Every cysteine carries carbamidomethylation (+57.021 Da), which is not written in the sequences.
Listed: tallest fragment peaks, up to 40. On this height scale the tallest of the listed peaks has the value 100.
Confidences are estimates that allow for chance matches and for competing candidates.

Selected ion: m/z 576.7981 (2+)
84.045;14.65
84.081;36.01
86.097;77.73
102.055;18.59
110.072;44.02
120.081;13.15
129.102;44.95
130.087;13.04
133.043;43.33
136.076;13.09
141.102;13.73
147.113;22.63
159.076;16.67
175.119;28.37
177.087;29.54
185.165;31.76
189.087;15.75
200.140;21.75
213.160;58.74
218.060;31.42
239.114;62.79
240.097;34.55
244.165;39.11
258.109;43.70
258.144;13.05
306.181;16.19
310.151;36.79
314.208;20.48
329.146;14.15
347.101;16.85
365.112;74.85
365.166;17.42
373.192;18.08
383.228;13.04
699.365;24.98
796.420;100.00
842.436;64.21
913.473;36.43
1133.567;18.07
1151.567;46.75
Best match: EQVPPPAAESK, 0.90
Modifications: none
Elemental formula: C50H81N13O18
Calculated monoisotopic mass: 1151.5823 Da
Error: -0.5 ppm
Share of listed intensity explained: 27%
Cleavages seen: 4 of 10
Neutral mass: 1151.582 Da
Residues whose order the peaks leave open: E1-Q2, P5-S10
Explained peaks:
- y1, 147.113
- y7, 699.365
- y8, 796.420
- b2, 258.109
- y1-H2O, 129.102
- y1-NH3, 130.087
- b2-H2O, 240.097
- a1, 102.055
- imm. E-H2O, 84.045
- imm. K-NH3, 84.081

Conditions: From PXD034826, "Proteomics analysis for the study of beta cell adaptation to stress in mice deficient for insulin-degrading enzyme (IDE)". The sample was sourced from Mus musculus. Recorded for this sample: strain: NOD; material: pancreatic islets. The protease here was trypsin. The instrument used was timsTOF. Fragment m/z values are singly charged equivalents where a charge could be assigned, and as recorded otherwise.